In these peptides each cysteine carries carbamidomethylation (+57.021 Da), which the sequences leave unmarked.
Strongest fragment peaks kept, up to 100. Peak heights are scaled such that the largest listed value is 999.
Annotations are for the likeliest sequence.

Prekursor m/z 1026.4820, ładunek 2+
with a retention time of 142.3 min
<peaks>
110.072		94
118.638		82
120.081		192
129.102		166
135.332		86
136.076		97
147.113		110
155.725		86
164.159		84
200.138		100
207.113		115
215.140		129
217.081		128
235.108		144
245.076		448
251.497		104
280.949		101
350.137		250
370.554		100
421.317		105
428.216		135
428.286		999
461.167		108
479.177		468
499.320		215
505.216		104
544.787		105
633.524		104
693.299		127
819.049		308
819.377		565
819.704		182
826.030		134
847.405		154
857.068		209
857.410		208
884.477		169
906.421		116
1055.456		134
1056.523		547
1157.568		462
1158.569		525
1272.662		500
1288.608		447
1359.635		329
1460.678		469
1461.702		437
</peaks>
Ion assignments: immonium F at 120.081 | y1-H2O at 129.102 | y1 at 147.113 | a2 at 207.113 | int N(deam)E-CO at 217.081 | b2 at 235.108 | int N(deam)E at 245.076 | b3 at 350.137 | y4 at 428.286 | b4-H2O at 461.167 | b4 at 479.177 | y5 at 499.320 | b6 at 693.299 | y9 at 884.477 | y11 at 1056.523 | y12 at 1157.568 | y12 M+1 at 1158.569 | y13 at 1288.608 | y14 at 1359.635 | y15 at 1460.678
Candidates: {"SFN(deam)EITAMTGDGVNDAPALK": "99%"}
Cleavages seen: 12 of 19 | Species: Homo sapiens | Observed mass: 2050.949 Da | Order taken from the database: S1-F2, G10-D11, G12-D15, P17-L19

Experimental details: Sampled organism(s): Homo sapiens. Sample conditions: method: Q Exactive, LC-MS/MS. Acquired with HCD fragmentation.